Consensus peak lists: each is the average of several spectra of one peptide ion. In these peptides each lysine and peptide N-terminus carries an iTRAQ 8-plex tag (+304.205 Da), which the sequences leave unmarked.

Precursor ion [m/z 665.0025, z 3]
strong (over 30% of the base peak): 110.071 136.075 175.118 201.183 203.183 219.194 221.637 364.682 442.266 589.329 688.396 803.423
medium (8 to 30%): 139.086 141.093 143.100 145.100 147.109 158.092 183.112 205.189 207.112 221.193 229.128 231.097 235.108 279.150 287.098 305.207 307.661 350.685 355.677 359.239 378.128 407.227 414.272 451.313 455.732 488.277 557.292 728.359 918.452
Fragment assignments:
ion	m/z
y1	175.12
y3	359.24
y4	488.28
y5	589.33
y6	688.40
y7	803.42
y8	918.45
b1	442.27
b1^2+	221.64
b2	557.29
b2^2+	279.15
b3^2+	307.66
b4	728.36
b4^2+	364.68
y1-NH3	158.09
y2-NH3	229.13
b4-H2O^2+	355.68
b6-H2O^2+	455.73
a1	414.27
internal-SF-CO	207.11
internal-TE	231.10
internal-SF	235.11
internal-N(deam)GN	287.10
internal-FDD	378.13
H immonium	110.07
cleaved tag	305.21
Potential peptides:
- HN(deam)GNISFDDVTEIAR - confident, 98%
Mods: deamidation on N2
Chemical formula: C78[13C]7H133N24[15N]O30
Explained intensity: 68%
Bond coverage: 11 of 14

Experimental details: Species of origin: Arabidopsis thaliana. Which fragmentation method? HCD.